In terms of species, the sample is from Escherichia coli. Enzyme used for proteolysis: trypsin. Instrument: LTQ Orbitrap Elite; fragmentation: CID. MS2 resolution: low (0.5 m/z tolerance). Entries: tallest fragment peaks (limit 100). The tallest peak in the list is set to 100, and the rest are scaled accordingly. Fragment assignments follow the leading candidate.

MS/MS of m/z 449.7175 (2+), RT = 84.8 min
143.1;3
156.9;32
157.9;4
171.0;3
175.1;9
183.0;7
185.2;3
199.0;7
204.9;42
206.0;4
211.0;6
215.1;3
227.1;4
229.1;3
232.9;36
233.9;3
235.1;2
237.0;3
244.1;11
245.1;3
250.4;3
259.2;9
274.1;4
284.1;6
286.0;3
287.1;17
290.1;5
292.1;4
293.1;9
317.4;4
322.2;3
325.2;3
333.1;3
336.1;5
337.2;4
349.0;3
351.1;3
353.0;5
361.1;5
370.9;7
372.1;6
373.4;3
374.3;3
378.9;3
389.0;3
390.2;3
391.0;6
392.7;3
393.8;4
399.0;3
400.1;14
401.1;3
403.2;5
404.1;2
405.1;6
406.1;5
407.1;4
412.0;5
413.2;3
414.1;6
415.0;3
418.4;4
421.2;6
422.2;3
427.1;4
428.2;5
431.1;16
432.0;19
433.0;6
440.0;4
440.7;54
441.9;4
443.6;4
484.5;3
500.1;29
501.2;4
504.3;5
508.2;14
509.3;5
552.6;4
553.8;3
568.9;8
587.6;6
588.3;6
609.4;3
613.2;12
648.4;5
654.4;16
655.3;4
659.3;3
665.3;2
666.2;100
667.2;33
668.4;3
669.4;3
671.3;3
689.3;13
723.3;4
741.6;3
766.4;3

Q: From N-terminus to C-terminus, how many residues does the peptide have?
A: Length: 7 residues.

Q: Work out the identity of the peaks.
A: 175.1 y1 | 361.1 y2 | 508.2 y3 | 666.2 y5 | 232.9 b2 | 391.0 b4 | 204.9 a2 | 440.7 precursor-H2O++ | 509.3 y3 isotope | 667.2 y5 isotope

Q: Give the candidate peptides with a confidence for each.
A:
* TMGTFWR: high, 99%